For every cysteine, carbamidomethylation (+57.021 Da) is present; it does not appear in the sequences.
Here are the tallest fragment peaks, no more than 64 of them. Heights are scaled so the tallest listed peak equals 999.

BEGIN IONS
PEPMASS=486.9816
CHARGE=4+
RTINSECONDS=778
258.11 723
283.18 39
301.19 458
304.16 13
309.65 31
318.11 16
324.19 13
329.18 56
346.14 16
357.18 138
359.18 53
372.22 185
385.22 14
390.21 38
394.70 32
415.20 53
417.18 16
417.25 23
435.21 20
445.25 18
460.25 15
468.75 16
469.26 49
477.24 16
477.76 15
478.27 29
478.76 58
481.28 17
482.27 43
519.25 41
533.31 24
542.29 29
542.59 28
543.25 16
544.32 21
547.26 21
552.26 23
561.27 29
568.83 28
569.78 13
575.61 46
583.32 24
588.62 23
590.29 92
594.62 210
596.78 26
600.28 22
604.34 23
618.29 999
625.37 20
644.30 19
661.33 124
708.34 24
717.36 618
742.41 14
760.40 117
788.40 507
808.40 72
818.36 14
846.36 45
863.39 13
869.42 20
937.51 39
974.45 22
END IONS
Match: YGVSREDSDKFAAESQR (high, 99%)
Modifications: none; Molecular formula: C81H125N25O31; Calculated mass: 1943.8973 Da; Error: -0.0 ppm; Intensity explained: 31%; Backbone bonds with an ion: 10 of 16; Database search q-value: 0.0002; Source protein: acetyl-CoA C-acyltransferase (MXAN_5135, Q1D234); Residues: 169-185; Precursor neutral mass: 1943.897 Da
Assigned peaks:
* 390.21 = y3+
* 468.75 = y8++
* 519.25 = y4+
* 542.59 = y14+++
* 561.27 = y10-NH3++
* 569.78 = y10++
* 575.61 = y15+++
* 590.29 = y5+
* 594.62 = y16+++
* 618.29 = y11-H2O++
* 644.30 = y6-NH3+
* 661.33 = y6+
* 808.40 = y7+
Apparently also in the isolation window: DAAVMDAPGK [z=2] - b3+ 258.11, y3+ 301.19, b4+ 357.18, y4+ 372.22, y7+ 717.36, y8+ 788.40

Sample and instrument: The sample comes from Myxococcus xanthus DK 1622. The sample: strain: DK1622 background; material: cells. The protein sample was treated with trypsin for digestion. Instrument: Orbitrap Exploris 480 (fragmentation by HCD).